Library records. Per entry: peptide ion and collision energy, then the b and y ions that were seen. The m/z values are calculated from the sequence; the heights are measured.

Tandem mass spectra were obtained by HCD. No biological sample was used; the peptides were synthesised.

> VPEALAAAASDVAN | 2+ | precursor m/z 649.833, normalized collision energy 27
133.061,"625" [y1]
204.098,"578" [y2]
303.166,"36" [y3]
326.171,"15" [b3]
397.208,"28" [b4]
505.225,"19" [y5]
510.292,"130" [b5]
576.262,"31" [y6]
581.329,"140" [b6]
647.299,"23" [y7]
652.366,"190" [b7]
718.337,"15" [y8]
723.404,"336" [b8]
794.441,"246" [b9]
881.473,"52" [b10]
996.500,"999" [b11]
1095.568,"186" [b12]
1166.605,"88" [b13]

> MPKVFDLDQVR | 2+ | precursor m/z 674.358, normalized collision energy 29
175.119,"61" [y1]
229.101,"119" [b2]
357.195,"270" [b3]
402.246,"174" [y3]
456.264,"375" [b4]
517.273,"67" [y4]
560.311,"605" [y9(2+)]
603.332,"67" [b5]
608.838,"738" [y10(2+)]
630.357,"240" [y5]
718.359,"71" [b6]
745.384,"242" [y6]
831.443,"25" [b7]
892.452,"999" [y7]
946.470,"39" [b8]
991.521,"734" [y8]
1074.529,"11" [b9]
1119.616,"299" [y9]
1173.597,"11" [b10]
1216.668,"105" [y10]

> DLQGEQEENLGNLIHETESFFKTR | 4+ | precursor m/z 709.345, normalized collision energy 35
175.119,"170" [y1]
229.118,"702" [b2]
276.167,"178" [y2]
276.169,"178" [y4(2+)]
349.703,"43" [y5(2+)]
357.177,"300" [b3]
393.219,"112" [y6(2+)]
404.262,"143" [y3]
414.198,"156" [b4]
427.879,"71" [y10(3+)]
457.740,"16" [y7(2+)]
465.574,"40" [y11(3+)]
503.268,"35" [y12(3+)]
508.264,"44" [y8(2+)]
541.283,"33" [y13(3+)]
543.241,"80" [b5]
551.330,"147" [y4]
560.290,"175" [y14(3+)]
572.785,"76" [y9(2+)]
597.984,"81" [y15(3+)]
635.999,"41" [y16(3+)]
641.315,"775" [y10(2+)]
671.299,"27" [b6]
679.013,"27" [y17(3+)]
697.857,"308" [y11(2+)]
722.027,"14" [y18(3+)]
754.399,"195" [y12(2+)]
764.713,"47" [y19(3+)]
785.430,"137" [y6]
800.342,"53" [b7]
811.420,"174" [y13(2+)]
826.735,"20" [y21(3+)]
839.931,"999" [y14(2+)]
896.473,"300" [y15(2+)]
914.473,"71" [y7]
929.385,"18" [b8]
953.495,"327" [y16(2+)]
1015.521,"150" [y8]
1018.016,"238" [y17(2+)]
1043.428,"15" [b9]
1082.537,"173" [y18(2+)]
1144.563,"146" [y9]
1146.566,"58" [y19(2+)]
1281.622,"109" [y10]

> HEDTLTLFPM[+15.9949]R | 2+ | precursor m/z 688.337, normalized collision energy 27
175.119,"75" [y1]
267.109,"999" [b2]
322.154,"9" [y2]
382.136,"295" [b3]
419.207,"334" [y3]
483.183,"176" [b4]
566.276,"309" [y4]
596.267,"226" [b5]
619.808,"10" [y10(2+)]
697.315,"117" [b6]
780.407,"387" [y6]
810.399,"170" [b7]
893.491,"134" [y7]
957.468,"229" [b8]
994.539,"197" [y8]
1109.566,"602" [y9]
1201.556,"19" [b10]
1238.609,"322" [y10]

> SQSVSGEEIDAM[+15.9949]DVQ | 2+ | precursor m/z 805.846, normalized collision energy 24
147.076,"999" [y1]
216.098,"163" [b2]
246.145,"178" [y2]
303.130,"80" [b3]
361.172,"71" [y3]
402.198,"93" [b4]
489.230,"75" [b5]
508.207,"112" [y4]
546.252,"17" [b6]
579.244,"75" [y5]
675.294,"96" [b7]
694.271,"126" [y6]
804.337,"125" [b8]
807.355,"90" [y7]
917.421,"176" [b9]
936.398,"65" [y8]
1032.448,"124" [b10]
1103.485,"81" [b11]
1209.494,"125" [y11]
1250.521,"75" [b12]
1308.562,"13" [y12]
1365.547,"245" [b13]
1395.594,"15" [y13]
1464.616,"241" [b14]

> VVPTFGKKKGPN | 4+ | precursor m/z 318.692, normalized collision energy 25
133.061,"133" [y1]
199.144,"135" [b2]
358.542,"999" [y10(3+)]
364.724,"271" [y7(2+)]
438.259,"374" [y8(2+)]
488.782,"699" [y9(2+)]
537.309,"416" [y10(2+)]
728.441,"175" [y7]

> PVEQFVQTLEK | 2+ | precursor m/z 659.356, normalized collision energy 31
147.113,"501" [y1]
197.128,"946" [b2]
276.155,"342" [y2]
326.171,"474" [b3]
389.239,"222" [y3]
454.230,"285" [b4]
490.287,"280" [y4]
601.298,"269" [b5]
618.346,"280" [y5]
700.366,"195" [b6]
717.414,"399" [y6]
828.425,"104" [b7]
864.483,"522" [y7]
929.473,"154" [b8]
992.541,"409" [y8]
1121.584,"999" [y9]
1171.599,"55" [b10]
1220.652,"463" [y10]

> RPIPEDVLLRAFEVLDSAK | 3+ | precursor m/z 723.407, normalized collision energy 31
147.113,"426" [y1]
218.150,"193" [y2]
305.182,"610" [y3]
420.209,"115" [y4]
533.293,"68" [y5]
593.341,"54" [b5]
595.356,"125" [b10(2+)]
632.361,"73" [y6]
704.409,"234" [b12(2+)]
708.367,"552" [b6]
730.927,"845" [y13(2+)]
761.404,"52" [y7]
768.930,"284" [b13(2+)]
788.441,"60" [y14(2+)]
807.436,"110" [b7]
818.464,"382" [b14(2+)]
875.007,"204" [b15(2+)]
901.488,"76" [y16(2+)]
920.520,"59" [b8]
932.520,"999" [b16(2+)]
958.030,"68" [y17(2+)]
976.036,"329" [b17(2+)]
1006.557,"205" [y18(2+)]
1011.555,"469" [b18(2+)]